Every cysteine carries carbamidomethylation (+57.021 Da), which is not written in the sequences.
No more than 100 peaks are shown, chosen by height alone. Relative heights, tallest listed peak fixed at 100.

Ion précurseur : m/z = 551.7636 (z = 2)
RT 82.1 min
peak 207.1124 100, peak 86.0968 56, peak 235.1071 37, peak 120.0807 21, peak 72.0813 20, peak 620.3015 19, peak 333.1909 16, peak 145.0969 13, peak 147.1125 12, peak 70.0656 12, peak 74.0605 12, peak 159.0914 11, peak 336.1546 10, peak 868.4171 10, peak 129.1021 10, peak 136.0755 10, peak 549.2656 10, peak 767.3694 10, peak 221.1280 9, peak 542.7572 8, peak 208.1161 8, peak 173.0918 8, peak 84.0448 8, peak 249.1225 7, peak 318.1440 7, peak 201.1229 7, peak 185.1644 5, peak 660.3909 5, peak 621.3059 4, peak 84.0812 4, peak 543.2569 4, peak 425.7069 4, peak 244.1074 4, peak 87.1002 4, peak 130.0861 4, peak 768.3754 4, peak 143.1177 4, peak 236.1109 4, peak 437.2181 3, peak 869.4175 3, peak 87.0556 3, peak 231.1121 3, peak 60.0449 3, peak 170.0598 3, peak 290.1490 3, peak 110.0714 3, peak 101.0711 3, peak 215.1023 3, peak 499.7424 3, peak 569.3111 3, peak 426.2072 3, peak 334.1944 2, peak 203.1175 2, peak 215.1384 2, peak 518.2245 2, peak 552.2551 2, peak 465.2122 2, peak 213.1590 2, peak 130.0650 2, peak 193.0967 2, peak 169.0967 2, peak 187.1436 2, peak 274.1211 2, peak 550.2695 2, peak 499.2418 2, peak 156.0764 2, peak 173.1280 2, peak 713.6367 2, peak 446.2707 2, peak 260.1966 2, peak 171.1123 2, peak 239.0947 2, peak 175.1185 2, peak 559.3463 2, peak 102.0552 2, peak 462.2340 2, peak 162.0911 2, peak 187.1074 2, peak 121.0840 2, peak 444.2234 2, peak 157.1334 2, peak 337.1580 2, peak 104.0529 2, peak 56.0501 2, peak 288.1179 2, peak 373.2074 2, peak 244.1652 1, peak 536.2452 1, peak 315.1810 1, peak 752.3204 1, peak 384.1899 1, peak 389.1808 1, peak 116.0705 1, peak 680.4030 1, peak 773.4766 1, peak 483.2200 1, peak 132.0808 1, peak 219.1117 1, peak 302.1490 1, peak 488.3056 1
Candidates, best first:
- SFTFASEWK (99%)
PTMs: none
Formula: C53H71N11O15
Calculated mass: 1101.5131 Da
Mass error: -0.4 ppm
Explained intensity: 63%
Protein: Elongation factor 1-gamma (CNAG_00417, J9VLI9)
Location: 33-41
Protein's organism: Cryptococcus neoformans
Order taken from the database: S1-F2
Ion assignments:
- y1 +K, 147.1125
- y2 +W, 333.1909
- y3 +E, 462.2340
- y4 +S, 549.2656
- y5 +A, 620.3015
- y6 +F, 767.3694
- y6^2+, 384.1899
- y7 +T, 868.4171
- b2 +SF, 235.1071
- b3 +T, 336.1546
- b4 +F, 483.2200
- y1-18, 129.1021
- y1-17, 130.0861
- y2-18, 315.1810
- y3-18, 444.2234
- y7-18^2+, 425.7069
- y8-18^2+, 499.2418
- b3-18, 318.1440
- b4-18, 465.2122
- b5-18, 536.2452
- b7-18, 752.3204
- a1, 60.0449
- a2, 207.1124
- p-18^2+, 542.7572
- int. FA, 219.1117
- int. FT-28, 221.1280
- int. FT-18, 231.1121
- int. FT, 249.1225
- int. ASE, 288.1179
- immonium T, 74.0605
- immonium E-18, 84.0448
- immonium K-17, 84.0812
- immonium E, 102.0552
- immonium F, 120.0807
- immonium W, 159.0914
- immonium F 13C, 121.0840
- a2 13C, 208.1161
- b2 13C, 236.1109
- y2 13C, 334.1944
- b3 13C, 337.1580
- y7-18^2+ 13C, 426.2072
- p-18^2+ 13C, 543.2569
- y4 13C, 550.2695
- y5 13C, 621.3059
- y6 13C, 768.3754
- y7 13C, 869.4175
Probably mixed in: GWKGETGYITADLIK/3 at m/z 551.29, with b2 244.1074, y2 260.1966, y4 488.3056, y5 559.3463, y6 660.3909, y7 773.4766

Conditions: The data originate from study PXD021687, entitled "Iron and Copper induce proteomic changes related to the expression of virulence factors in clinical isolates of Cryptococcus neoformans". Sampled organism(s): Cryptococcus neoformans VNI. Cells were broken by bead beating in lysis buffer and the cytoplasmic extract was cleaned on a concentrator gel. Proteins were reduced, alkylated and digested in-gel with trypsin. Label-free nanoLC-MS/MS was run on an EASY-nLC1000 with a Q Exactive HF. Experimental condition: strain: clinical isolate 2807 (VNI); material: cytoplasmic protein extract of yeast cells; medium: minimal medium. The protease here was trypsin. Tandem mass spectra were obtained on Q Exactive HF.